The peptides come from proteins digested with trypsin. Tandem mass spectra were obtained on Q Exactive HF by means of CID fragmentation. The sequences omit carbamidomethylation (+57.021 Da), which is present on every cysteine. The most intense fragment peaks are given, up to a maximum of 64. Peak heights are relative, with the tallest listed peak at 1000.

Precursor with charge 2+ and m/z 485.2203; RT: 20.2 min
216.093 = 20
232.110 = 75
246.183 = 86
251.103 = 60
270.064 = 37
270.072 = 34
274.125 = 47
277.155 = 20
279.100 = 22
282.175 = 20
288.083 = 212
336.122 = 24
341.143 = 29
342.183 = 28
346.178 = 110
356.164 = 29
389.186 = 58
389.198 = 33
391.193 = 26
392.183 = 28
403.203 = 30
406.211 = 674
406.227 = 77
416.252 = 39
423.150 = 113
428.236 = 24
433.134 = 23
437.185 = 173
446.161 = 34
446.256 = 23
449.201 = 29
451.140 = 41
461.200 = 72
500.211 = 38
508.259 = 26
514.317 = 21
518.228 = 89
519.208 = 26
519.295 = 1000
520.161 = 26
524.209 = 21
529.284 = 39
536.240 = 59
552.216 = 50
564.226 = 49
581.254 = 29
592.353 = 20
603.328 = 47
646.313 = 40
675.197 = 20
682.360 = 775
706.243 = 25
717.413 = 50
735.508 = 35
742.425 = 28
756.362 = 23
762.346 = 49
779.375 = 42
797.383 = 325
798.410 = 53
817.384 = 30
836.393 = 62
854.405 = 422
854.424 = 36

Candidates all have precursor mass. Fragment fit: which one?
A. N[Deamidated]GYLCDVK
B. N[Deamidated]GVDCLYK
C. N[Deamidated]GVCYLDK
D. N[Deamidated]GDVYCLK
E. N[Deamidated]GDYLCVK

(E)
The matched b and y ions number 5 for A, 2 for B, 2 for C, 4 for D and 9 for E.

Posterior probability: 0.99
Peak identities: 246.183 -> y2; 251.103 -> internal DY-CO; 270.072 -> b3-H2O; 277.155 -> internal YL; 279.100 -> internal DY; 288.083 -> b3; 389.186 -> y3-NH3; 392.183 -> internal DYL; 406.211 -> y3; 423.150 -> a4; 433.134 -> b4-H2O; 437.185 -> internal YLC; 449.201 -> internal GDYL; 451.140 -> b4; 519.295 -> y4; 552.216 -> internal DYLC; 564.226 -> b5; 682.360 -> y5; 706.243 -> b6-H2O; 779.375 -> y6-H2O; 797.383 -> y6; 836.393 -> y7-H2O; 854.405 -> y7